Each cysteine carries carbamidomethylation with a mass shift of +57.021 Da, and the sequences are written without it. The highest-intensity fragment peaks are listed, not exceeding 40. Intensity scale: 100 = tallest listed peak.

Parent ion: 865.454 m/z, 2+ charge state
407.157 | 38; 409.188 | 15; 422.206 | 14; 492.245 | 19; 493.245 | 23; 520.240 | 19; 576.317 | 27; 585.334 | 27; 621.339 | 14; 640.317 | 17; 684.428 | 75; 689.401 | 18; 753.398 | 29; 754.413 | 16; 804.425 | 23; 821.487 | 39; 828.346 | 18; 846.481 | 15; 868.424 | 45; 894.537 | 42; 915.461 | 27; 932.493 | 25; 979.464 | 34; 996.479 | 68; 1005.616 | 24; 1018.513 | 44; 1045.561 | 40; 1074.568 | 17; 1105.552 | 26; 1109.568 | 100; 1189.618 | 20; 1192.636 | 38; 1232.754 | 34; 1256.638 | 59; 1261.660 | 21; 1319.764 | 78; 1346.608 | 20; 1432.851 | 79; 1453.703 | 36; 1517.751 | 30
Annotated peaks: y3 (422.21), y4 (493.25), y5 (640.32), y6 (753.40), y7 (868.42), y8 (996.48), y9 (1109.57), y10 (1256.64), y12 (1517.75), b5 (621.34), y5-CH4SO (576.32), y6-CH4SO (689.40), y7-CH4SO (804.43), y8-NH3 (979.46), y10-CH4SO (1192.64), internal FNF (409.19)
Rank 1: VIFNFLQDLFAM(+15.99)QK
Confidence: confident, 99%
PTMs: oxidation on M12; Matched intensity: 41%; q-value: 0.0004; Protein: TPR domain-containing protein (BN1205_015880, B9Q5A1); Position in protein: 108-121; Protein's organism: Toxoplasma gondii; Measured neutral mass: 1728.893 Da

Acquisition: The study covers Homo sapiens and Toxoplasma gondii RH. The sample: strain: RH AP2XII-1 mAID / AP2XI-2 mAID; material: infected human foreskin fibroblast cells; genotype: AP2XII-1 and AP2XI-2 conditional double knockdown (auxin-inducible degron); treatment: indole-3-acetic acid (AP2 depletion); time: 48 h; medium: DMEM with 10% fetal bovine serum. The digest was prepared with trypsin. Spectra were acquired on Q Exactive HF.